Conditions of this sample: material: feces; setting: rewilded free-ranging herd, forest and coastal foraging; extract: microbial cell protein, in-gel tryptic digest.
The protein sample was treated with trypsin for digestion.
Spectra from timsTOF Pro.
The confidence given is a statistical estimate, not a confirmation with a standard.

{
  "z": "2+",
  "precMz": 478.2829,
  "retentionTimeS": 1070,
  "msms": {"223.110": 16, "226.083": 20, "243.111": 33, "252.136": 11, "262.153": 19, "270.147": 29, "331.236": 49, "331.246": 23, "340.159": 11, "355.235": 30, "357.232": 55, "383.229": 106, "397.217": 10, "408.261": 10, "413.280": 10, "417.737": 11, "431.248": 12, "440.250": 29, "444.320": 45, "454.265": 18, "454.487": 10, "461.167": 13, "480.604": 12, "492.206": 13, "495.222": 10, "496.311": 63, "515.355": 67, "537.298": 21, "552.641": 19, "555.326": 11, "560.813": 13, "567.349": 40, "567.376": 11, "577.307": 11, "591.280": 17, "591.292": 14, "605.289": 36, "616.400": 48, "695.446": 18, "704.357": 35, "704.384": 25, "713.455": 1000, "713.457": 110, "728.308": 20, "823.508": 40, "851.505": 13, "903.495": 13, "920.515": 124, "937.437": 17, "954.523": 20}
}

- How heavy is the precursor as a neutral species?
  In daltons, 954.551, from (m/z − 1.00728) × 2.

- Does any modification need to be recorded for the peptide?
  Modifications to report: none.

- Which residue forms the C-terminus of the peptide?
  Lysine [K].

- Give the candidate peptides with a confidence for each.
  NQPTAIIAK (secure, 99%)

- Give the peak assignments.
    226.083 b2-NH3+
  243.111 b2+
  252.136 int PTA-H2O
  270.147 int PTA
  331.236 y3+
  340.159 b3+
  357.232 y7++
  383.229 int PTAI
  444.320 y4+
  495.222 b5-NH3+
  496.311 int PTAII
  515.355 y5+
  567.349 int PTAIIA
  616.400 y6+
  695.446 y7-H2O+
  713.455 y7+
  823.508 y8-H2O+